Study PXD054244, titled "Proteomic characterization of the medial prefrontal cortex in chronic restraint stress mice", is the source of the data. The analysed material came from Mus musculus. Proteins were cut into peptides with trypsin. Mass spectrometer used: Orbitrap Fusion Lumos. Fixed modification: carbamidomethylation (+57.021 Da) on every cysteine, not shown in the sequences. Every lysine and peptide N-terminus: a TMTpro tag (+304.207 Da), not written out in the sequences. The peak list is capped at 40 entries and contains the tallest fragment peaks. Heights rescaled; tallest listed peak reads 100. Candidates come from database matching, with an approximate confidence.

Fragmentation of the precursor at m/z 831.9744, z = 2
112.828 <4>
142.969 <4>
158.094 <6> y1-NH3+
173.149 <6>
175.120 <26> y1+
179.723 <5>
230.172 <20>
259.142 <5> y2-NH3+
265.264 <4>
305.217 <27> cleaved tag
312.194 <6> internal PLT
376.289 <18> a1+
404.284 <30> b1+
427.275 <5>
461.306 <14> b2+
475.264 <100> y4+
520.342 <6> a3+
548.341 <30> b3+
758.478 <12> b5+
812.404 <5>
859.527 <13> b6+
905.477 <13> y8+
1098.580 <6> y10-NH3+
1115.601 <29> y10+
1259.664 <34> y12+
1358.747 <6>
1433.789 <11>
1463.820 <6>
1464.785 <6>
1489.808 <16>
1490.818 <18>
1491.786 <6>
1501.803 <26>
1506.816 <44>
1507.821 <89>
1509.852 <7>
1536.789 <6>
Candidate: VGSPLTLTDAQTR
How sure: 99%
Mods: only the fixed ones | Formula: C65[13C]7H124N18[15N]2O24 | Theoretical neutral mass: 1661.9273 Da | Mass error: +4.2 ppm | Bonds covered: 7 of 12 | From protein: Plakophilin-4 (Pkp4, Q68FH0) | Position in protein: 311-323 | Organism: Mus musculus | Measured neutral mass: 1661.934 Da | Order not fixed by the main ion series: P4-L5, L7-D9, A10-T12